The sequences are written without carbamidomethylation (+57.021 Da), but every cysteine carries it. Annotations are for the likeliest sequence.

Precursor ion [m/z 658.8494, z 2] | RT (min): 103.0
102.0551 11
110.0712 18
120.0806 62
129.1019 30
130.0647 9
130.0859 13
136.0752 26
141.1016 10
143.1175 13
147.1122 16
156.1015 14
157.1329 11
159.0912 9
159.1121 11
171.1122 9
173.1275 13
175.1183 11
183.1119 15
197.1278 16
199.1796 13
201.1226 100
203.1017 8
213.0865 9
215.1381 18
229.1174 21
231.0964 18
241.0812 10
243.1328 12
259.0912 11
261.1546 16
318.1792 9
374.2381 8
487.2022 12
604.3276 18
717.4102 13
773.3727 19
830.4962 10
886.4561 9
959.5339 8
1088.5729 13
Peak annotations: 147.1122 -> y1, 261.1546 -> y2, 374.2381 -> y3, 604.3276 -> y5, 717.4102 -> y6, 830.4962 -> y7, 959.5339 -> y8, 1088.5729 -> y9, 229.1174 -> b2, 487.2022 -> b4, 129.1019 -> y1-H2O, 130.0859 -> y1-NH3, 201.1226 -> a2, 102.0551 -> imm. E
Candidates:
- DIEELLTEINK | confident
Matched intensity: 43%
Bond coverage: 8 of 10
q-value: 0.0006
Residues whose order the peaks leave open: D1-I2, T7-E8

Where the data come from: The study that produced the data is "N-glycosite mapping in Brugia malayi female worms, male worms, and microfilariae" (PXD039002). The origin of the sample is Brugia malayi. The sample: material: microfilariae; time: microfilariae; treatment: PNGase F deglycosylation in 18O water; extract: total tryptic peptides (no enrichment). Enzymatic digestion was performed using trypsin. MS/MS on Q Exactive, fragmentation by HCD.